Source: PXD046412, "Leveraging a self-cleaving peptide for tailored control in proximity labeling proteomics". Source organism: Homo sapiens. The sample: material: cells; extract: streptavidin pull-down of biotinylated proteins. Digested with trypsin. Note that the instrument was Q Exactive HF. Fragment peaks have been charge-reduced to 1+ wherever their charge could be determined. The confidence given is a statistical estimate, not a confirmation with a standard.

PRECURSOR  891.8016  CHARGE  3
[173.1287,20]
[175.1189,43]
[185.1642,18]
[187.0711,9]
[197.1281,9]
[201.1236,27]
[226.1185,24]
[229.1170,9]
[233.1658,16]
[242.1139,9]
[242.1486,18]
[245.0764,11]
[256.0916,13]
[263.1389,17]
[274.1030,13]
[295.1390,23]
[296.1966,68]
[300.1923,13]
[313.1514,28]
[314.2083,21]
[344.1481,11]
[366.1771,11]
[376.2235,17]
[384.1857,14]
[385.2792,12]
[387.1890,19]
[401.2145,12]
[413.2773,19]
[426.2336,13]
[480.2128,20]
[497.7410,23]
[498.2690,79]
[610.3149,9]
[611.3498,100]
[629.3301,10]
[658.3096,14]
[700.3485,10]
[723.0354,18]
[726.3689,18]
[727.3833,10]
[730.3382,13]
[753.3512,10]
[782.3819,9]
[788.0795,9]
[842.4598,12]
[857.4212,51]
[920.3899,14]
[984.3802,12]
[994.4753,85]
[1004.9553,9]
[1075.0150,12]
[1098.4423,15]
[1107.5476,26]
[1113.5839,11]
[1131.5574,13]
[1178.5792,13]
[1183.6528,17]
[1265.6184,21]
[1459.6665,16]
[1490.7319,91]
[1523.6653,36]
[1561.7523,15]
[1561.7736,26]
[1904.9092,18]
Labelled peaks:
ion	m/z
y1	175.12
y3	401.21
y4	498.27
y5	611.35
y6	726.37
y7	857.42
y8	994.48
y8(2+)	497.74
y9	1107.55
y10	1178.58
y11	1265.62
y13	1490.73
y14	1561.77
y17	1904.91
b2	201.12
b3	314.21
b4	413.28
b11	1183.65
y3-NH3	384.19
b3-H2O	296.20
a2	173.13
a4	385.28
internal PQ	226.12
internal LD	229.12
internal DE	245.08
internal PQS-H2O	295.14
internal SLV	300.19
internal PQS	313.15
Call: LSLVLDKDEVAPQSAIHMDLPPER
P(correct): 0.99
Competing matches: none
Chemical formula: C117H193N31O38S | Precursor error: -0.5 ppm | Bonds covered: 16 of 23 | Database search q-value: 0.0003 | Residues whose order the peaks leave open: L1-S2, L5-K7, D8-V10, P12-Q13, P22-E23